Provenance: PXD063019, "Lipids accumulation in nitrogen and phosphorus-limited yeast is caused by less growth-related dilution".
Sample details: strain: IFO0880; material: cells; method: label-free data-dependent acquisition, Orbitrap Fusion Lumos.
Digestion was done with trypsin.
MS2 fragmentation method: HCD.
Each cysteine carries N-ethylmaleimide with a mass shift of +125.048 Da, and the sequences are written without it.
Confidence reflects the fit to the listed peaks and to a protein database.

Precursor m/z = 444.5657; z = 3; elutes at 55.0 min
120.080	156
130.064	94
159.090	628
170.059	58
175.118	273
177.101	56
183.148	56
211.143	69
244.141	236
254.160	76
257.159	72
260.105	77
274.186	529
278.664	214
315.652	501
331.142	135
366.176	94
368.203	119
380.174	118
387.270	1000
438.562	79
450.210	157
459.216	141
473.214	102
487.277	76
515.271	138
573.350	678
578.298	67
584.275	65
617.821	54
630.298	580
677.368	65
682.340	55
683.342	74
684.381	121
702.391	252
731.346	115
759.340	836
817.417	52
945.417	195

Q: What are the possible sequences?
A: {"PRNFDEWIVR": "high"}

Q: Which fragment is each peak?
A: 175.118 y1 | 274.186 y2 | 387.270 y3 | 573.350 y4 | 702.391 y5 | 817.417 y6 | 617.821 y9^2+ | 254.160 b2 | 368.203 b3 | 515.271 b4 | 630.298 b5 | 315.652 b5^2+ | 759.340 b6 | 380.174 b6^2+ | 945.417 b7 | 473.214 b7^2+ | 257.159 y2-NH3 | 278.664 y4-NH3^2+ | 684.381 y5-H2O | 487.277 a4 | 731.346 a6 | 438.562 precursor-H2O^3+ | 120.080 F immonium | 159.090 W immonium

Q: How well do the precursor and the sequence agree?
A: The error is -2.2 ppm relative to the theoretical m/z of 444.5667.